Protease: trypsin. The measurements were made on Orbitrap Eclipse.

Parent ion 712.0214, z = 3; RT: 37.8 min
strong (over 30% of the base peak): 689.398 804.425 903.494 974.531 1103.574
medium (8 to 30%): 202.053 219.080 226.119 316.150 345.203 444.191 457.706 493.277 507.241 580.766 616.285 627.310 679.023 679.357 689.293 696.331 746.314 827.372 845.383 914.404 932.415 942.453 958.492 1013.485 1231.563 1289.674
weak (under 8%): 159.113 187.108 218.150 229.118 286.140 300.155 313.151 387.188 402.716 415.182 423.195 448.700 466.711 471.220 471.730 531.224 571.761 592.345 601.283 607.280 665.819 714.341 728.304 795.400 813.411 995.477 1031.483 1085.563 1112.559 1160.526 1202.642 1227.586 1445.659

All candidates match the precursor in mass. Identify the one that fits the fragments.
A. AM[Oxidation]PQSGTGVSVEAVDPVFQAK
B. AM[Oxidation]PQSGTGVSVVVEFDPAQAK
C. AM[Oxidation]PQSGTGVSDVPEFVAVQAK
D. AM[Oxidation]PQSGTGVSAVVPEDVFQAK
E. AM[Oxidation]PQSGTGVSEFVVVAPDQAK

Select A (AM[Oxidation]PQSGTGVSVEAVDPVFQAK).

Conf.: 0.99
Fragment annotation:
159.113 internal-VS-CO
187.108 internal-VS
218.150 y2
219.080 b2
226.119 internal-PQ
229.118 internal-VE
286.140 internal-AVD
300.155 internal-VEA
313.151 internal-PQS
316.150 internal-SVE
345.203 y6(2+)
387.188 internal-SVEA
402.716 y7(2+)
415.182 internal-EAVD
444.191 b4
471.220 internal-PQSGT
493.277 y4
531.224 b5
592.345 y5
689.293 b7
689.398 y6
728.304 b8-H2O
746.314 b8
804.425 y7
827.372 b9-H2O
845.383 b9
903.494 y8
914.404 b10-H2O
932.415 b10
958.492 y19(2+)
974.531 y9
1031.483 b11
1085.563 y10-H2O
1103.574 y10
1160.526 b12
1202.642 y11
1231.563 b13
1289.674 y12
1445.659 b15